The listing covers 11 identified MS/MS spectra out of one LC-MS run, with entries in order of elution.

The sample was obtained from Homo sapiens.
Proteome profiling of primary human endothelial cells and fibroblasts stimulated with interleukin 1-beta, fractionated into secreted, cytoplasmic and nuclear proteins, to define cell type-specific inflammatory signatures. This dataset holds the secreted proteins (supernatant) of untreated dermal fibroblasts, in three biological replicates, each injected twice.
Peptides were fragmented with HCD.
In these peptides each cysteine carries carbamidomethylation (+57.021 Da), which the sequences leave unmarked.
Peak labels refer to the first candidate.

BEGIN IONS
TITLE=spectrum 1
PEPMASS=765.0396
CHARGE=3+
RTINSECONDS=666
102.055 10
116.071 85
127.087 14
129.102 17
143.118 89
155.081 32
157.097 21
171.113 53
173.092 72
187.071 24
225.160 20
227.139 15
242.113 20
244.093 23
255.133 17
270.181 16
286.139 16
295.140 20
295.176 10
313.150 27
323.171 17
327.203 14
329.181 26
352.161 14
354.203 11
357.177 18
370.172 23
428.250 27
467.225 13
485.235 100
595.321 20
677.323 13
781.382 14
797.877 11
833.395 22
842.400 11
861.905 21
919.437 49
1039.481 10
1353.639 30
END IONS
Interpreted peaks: [(102.055, "imm E"), (116.071, "y1"), (129.102, "internal-VG-28"), (143.118, "a2"), (155.081, "y2-18"), (157.097, "internal-VG"), (171.113, "b2"), (173.092, "y2"), (187.071, "internal-GE"), (242.113, "internal-PGS"), (270.181, "b3"), (286.139, "internal-VGE"), (313.150, "y4-18"), (323.171, "internal-PGPA"), (327.203, "b4"), (370.172, "y5-18"), (467.225, "y6-18"), (485.235, "y6"), (677.323, "y15-18(2+)"), (781.382, "y9-18"), (833.395, "y19-18(2+)"), (842.400, "y19(2+)"), (861.905, "y20-18(2+)"), (919.437, "y21(2+)"), (1039.481, "y12-18"), (1353.639, "y15-18")]
Ranked matches:
1. GLVGEPGPAGSKGESGNKGEPGSAGP, probability 90%
Modified residues: none
Precursor mass error: -0.5 ppm
Order not shown by the fragments: G1-L2, P6-G7, P8-E20, P21-A24

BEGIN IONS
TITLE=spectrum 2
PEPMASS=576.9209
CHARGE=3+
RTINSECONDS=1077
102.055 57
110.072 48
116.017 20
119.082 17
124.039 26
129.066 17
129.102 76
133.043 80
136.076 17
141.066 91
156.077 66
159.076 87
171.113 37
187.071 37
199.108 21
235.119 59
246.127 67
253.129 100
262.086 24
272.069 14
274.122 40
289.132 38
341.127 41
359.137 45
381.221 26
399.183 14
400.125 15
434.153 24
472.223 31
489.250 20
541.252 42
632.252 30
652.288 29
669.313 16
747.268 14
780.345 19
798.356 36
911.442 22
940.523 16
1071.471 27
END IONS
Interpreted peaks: [(102.055, "imm E"), (110.072, "imm H"), (133.043, "imm C(cam)"), (156.077, "y1"), (159.076, "a2"), (187.071, "b2"), (235.119, "y2-18"), (253.129, "y2"), (341.127, "internal-PTC-18"), (359.137, "internal-PTC"), (381.221, "y3"), (434.153, "internal-CLC"), (472.223, "internal-PTCL"), (541.252, "y4"), (632.252, "internal-PTCLC"), (652.288, "y5-17"), (669.313, "y5"), (780.345, "y6-18"), (798.356, "y6"), (911.442, "y7"), (1071.471, "y8")]
Ranked matches:
1. GEPTCLCIEQCKPH, probability 99%
Modified residues: only the fixed ones
Precursor mass error: -1.2 ppm
Order not shown by the fragments: G1-E2, P3-L6

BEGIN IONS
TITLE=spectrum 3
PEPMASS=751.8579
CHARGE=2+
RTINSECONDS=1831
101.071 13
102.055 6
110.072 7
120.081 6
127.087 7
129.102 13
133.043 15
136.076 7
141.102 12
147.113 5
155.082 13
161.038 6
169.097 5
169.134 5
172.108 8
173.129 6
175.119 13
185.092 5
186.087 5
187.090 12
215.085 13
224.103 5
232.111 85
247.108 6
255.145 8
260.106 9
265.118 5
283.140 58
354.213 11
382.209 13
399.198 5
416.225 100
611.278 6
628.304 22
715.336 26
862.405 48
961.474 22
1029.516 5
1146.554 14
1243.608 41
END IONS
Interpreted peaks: [(101.071, "imm Q"), (120.081, "imm F"), (127.087, "internal-PG-28"), (133.043, "a1"), (155.082, "internal-PG"), (175.119, "y1"), (185.092, "internal-SP"), (186.087, "internal-GQ"), (232.111, "a2"), (260.106, "b2"), (283.140, "internal-PGQ"), (382.209, "internal-VPGQ"), (399.198, "y4-17"), (416.225, "y4"), (611.278, "y6-17"), (628.304, "y6"), (715.336, "y7"), (862.405, "y8"), (961.474, "y9"), (1146.554, "y11"), (1243.608, "y12")]
Ranked matches:
1. CVPGQVFSPDGPSR, probability 99%
Modified residues: only the fixed ones
Precursor mass error: +1.9 ppm
Order not shown by the fragments: C1-V2, G4-Q5, P9-D10, G11-S13

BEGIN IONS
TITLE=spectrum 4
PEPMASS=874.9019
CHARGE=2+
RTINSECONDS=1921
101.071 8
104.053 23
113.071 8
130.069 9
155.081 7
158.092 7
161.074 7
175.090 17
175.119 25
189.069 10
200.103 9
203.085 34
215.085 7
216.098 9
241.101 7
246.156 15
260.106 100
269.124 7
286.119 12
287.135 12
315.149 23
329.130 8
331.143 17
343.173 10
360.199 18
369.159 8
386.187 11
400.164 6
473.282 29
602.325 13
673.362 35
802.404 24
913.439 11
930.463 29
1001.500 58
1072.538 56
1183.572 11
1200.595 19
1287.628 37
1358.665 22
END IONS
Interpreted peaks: [(101.071, "imm Q"), (104.053, "imm M"), (158.092, "y1-17"), (161.074, "internal-GM-28"), (175.090, "a2"), (175.119, "y1"), (189.069, "internal-GM"), (200.103, "internal-QA"), (203.085, "b2"), (216.098, "internal-SQ"), (246.156, "y2"), (260.106, "b3"), (269.124, "internal-ASQ-18"), (287.135, "internal-ASQ"), (331.143, "internal-AGMA"), (343.173, "y3-17"), (360.199, "y3"), (473.282, "y4"), (602.325, "y5"), (673.362, "y6"), (802.404, "y7"), (913.439, "y8-17"), (930.463, "y8"), (1001.500, "y9"), (1072.538, "y10"), (1183.572, "y11-17"), (1200.595, "y11"), (1287.628, "y12"), (1358.665, "y13")]
Ranked matches:
1. MAGMASQAAQEAEINAR, probability 90%
Modified residues: none
Precursor mass error: -5.1 ppm
Order not shown by the fragments: M1-A2

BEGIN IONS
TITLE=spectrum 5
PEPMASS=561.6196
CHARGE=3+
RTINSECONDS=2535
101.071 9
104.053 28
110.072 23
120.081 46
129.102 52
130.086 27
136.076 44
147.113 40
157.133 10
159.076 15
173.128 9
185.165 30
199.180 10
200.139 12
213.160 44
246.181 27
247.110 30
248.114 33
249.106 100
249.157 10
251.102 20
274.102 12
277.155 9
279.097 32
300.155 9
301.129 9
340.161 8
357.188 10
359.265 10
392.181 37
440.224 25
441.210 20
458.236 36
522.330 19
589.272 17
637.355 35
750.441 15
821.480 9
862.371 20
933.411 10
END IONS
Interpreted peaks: [(104.053, "imm M"), (129.102, "y1-18"), (130.086, "y1-17"), (136.076, "imm Y"), (147.113, "y1"), (159.076, "internal-TG"), (185.165, "internal-LV-28"), (213.160, "internal-LV"), (246.181, "y2"), (251.102, "internal-DY-28"), (274.102, "internal-TGD"), (277.155, "internal-YL"), (279.097, "internal-DY"), (300.155, "internal-DAI"), (340.161, "b4-17"), (357.188, "b4"), (359.265, "y3"), (392.181, "internal-IDY"), (440.224, "b5-18"), (441.210, "b5-17"), (458.236, "b5"), (522.330, "y4"), (589.272, "b6"), (637.355, "y5"), (750.441, "y6"), (821.480, "y7"), (862.371, "b9"), (933.411, "b10")]
Ranked matches:
1. KGGNTMTGDAIDYLVK, probability 99%
Modified residues: none
Precursor mass error: +1.5 ppm
Order not shown by the fragments: K1-N4, T7-D9

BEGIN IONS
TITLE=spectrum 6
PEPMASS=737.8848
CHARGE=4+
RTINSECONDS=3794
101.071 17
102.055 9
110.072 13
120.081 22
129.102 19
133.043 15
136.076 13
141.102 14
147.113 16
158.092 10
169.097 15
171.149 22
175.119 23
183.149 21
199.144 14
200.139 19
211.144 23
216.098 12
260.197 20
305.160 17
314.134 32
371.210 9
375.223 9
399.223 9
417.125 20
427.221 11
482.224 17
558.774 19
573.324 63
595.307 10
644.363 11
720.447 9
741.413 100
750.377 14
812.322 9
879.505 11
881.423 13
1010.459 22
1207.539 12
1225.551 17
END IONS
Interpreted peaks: [(101.071, "imm Q"), (102.055, "imm E"), (110.072, "imm H"), (129.102, "y1-18"), (141.102, "internal-PA-28"), (147.113, "y1"), (169.097, "internal-PA"), (171.149, "a2"), (183.149, "internal-PL-28"), (199.144, "b2"), (211.144, "internal-PL"), (216.098, "internal-SQ"), (260.197, "y2"), (314.134, "internal-PTD"), (371.210, "y7(2+)"), (375.223, "y3"), (427.221, "internal-PTDL"), (482.224, "internal-PAPTD"), (573.324, "y5"), (595.307, "internal-PAPTDL"), (644.363, "y6"), (741.413, "y7"), (750.377, "b7"), (881.423, "b8"), (1010.459, "b9"), (1207.539, "b11-18"), (1225.551, "b11")]
Ranked matches:
1. VVALHDDMESQPLIGTQSTAIPAPTDLK isolated at M+1, probability 90%
Modified residues: none
Order not shown by the fragments: A3-D7, S10-Q11, P12-I21, P24-T25

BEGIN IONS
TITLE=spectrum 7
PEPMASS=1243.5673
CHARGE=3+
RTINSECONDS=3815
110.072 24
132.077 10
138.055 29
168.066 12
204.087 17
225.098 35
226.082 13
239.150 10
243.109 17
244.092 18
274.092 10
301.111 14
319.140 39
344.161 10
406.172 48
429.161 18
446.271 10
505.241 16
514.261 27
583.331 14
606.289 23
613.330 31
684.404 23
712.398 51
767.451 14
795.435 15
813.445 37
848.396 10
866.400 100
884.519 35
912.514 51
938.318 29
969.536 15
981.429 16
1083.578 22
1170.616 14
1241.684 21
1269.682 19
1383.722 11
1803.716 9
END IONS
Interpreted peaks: [(110.072, "imm H"), (225.098, "internal-SH"), (226.082, "internal-NE-18"), (239.150, "b2-17"), (243.109, "internal-NQ"), (244.092, "internal-NE"), (319.140, "y2"), (406.172, "y3"), (429.161, "internal-PTDD"), (505.241, "y4"), (514.261, "b4"), (606.289, "y5"), (613.330, "b5"), (684.404, "a6"), (712.398, "b6"), (795.435, "b7-18"), (813.445, "b7"), (848.396, "y7-18"), (866.400, "y7"), (884.519, "a8"), (912.514, "b8"), (969.536, "b9"), (981.429, "y8"), (1083.578, "b10"), (1170.616, "b11"), (1241.684, "a12"), (1269.682, "b12"), (1383.722, "b13"), (1803.716, "y15")]
Ranked matches:
1. VREEVVTVGNSVNEGLNQPTDDSCFDPYTVSHY isolated at M+1, probability 90%
Modified residues: only the fixed ones
Order not shown by the fragments: V1-E4, E14-Q18, P19-F25, P27-Y28, H32-Y33

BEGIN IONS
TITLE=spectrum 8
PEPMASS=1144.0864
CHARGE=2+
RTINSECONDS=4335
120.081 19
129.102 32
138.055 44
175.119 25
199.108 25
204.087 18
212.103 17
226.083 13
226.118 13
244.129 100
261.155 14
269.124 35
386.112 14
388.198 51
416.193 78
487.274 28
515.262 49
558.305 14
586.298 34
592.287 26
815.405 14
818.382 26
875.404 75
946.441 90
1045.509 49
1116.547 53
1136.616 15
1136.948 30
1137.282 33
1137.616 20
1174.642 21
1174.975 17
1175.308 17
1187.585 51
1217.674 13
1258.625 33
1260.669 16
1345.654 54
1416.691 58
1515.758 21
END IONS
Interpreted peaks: [(120.081, "imm F"), (175.119, "y1"), (212.103, "internal-PGG"), (226.118, "b3-18"), (244.129, "b3"), (269.124, "internal-PGGG"), (416.193, "internal-PGGGF"), (515.262, "internal-PGGGFV"), (592.287, "y5"), (818.382, "y7"), (875.404, "y8"), (946.441, "y9"), (1045.509, "y10"), (1116.547, "y11"), (1187.585, "y12"), (1258.625, "y13"), (1345.654, "y14"), (1416.691, "y15"), (1515.758, "y16")]
Ranked matches:
1. SGVLPGGGFVASAAAVAGPEMQTGR, probability 90%
Modified residues: none
Precursor mass error: +6.8 ppm
Order not shown by the fragments: S1-V3, L4-F9, P19-E20, M21-G24

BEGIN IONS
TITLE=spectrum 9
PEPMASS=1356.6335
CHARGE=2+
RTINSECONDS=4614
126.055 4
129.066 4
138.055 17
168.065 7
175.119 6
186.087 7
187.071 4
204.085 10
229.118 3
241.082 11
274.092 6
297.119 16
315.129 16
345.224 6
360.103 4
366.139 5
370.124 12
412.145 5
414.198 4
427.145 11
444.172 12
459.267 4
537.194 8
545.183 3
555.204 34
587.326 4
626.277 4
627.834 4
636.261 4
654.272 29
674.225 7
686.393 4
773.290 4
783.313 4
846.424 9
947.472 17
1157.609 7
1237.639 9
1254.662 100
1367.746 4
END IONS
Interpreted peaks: [(175.119, "y1"), (186.087, "internal-GQ"), (187.071, "internal-EG"), (229.118, "internal-VE"), (241.082, "b2-17"), (297.119, "internal-EGQ-18"), (315.129, "internal-EGQ"), (345.224, "y3"), (360.103, "internal-DED"), (370.124, "b3-17"), (414.198, "internal-EGQV"), (427.145, "b4-17"), (444.172, "b4"), (459.267, "y4"), (555.204, "b5-17"), (587.326, "y5"), (654.272, "b6-17"), (686.393, "y6"), (783.313, "b7-17"), (846.424, "y7"), (947.472, "y8"), (1157.609, "y10"), (1237.639, "y11-17"), (1254.662, "y11"), (1367.746, "y12")]
Ranked matches:
1. QEEGQVEGQDEDIPPITCVQNGLR isolated at M+1, probability 90%
Modified residues: only the fixed ones
Order not shown by the fragments: Q1-G4, Q5-D12, P15-I16, G22-L23

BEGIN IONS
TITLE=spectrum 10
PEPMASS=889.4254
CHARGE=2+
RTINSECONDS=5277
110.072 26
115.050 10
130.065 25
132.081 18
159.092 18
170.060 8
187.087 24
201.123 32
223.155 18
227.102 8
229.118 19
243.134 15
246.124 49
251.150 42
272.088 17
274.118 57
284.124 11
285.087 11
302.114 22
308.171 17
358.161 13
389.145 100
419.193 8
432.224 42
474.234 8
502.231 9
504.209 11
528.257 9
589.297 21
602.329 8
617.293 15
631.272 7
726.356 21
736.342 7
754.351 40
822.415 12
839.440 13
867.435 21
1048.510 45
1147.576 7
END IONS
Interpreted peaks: [(110.072, "imm H"), (159.092, "imm W"), (201.123, "internal-DI-28"), (223.155, "internal-IH-28"), (227.102, "internal-PE"), (229.118, "internal-DI"), (243.134, "internal-IE"), (246.124, "a2"), (251.150, "internal-IH"), (274.118, "b2"), (284.124, "internal-PEG"), (302.114, "internal-WD"), (308.171, "internal-GIH"), (358.161, "internal-DIE"), (389.145, "b3"), (432.224, "y3"), (474.234, "a4"), (502.231, "b4"), (504.209, "internal-PEGYG"), (602.329, "y5"), (617.293, "internal-PEGYGI"), (631.272, "b5"), (822.415, "y7"), (1048.510, "y9"), (1147.576, "y10")]
Ranked matches:
1. SWDIEVPEGYGIHLY, probability 99%
Modified residues: none
Precursor mass error: +0.2 ppm
Order not shown by the fragments: S1-W2, P7-E8, G9-Y10, G11-I12, H13-Y15

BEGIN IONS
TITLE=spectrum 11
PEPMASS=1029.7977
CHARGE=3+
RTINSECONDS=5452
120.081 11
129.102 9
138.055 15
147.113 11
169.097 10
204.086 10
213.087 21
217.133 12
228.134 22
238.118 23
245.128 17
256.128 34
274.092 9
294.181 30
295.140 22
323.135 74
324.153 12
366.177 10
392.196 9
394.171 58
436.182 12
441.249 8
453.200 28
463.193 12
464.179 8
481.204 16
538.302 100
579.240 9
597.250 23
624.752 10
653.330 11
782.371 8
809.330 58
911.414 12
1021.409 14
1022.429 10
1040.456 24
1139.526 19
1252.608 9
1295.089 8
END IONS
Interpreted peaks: [(120.081, "imm F"), (129.102, "y1-18"), (147.113, "y1"), (169.097, "internal-PA"), (213.087, "internal-PD"), (217.133, "internal-PF-28"), (238.118, "internal-PAS-18"), (245.128, "internal-PF"), (256.128, "internal-PAS"), (294.181, "y2"), (323.135, "b3-17"), (324.153, "internal-PPE"), (392.196, "internal-PFF"), (394.171, "b4-17"), (441.249, "y3"), (453.200, "internal-PPEE"), (481.204, "b5-17"), (538.302, "y4"), (597.250, "internal-PPEEGS"), (653.330, "y5"), (782.371, "y6"), (911.414, "y7"), (1040.456, "y8"), (1139.526, "y9"), (1252.608, "y10"), (1295.089, "y24(2+)")]
Ranked matches:
1. QNPASPPEEGSPDPDSTGALVEEEDPFFK isolated at M+1, probability 85%
2. anything else, probability 15%
Modified residues: none
Order not shown by the fragments: Q1-S5, P6-A19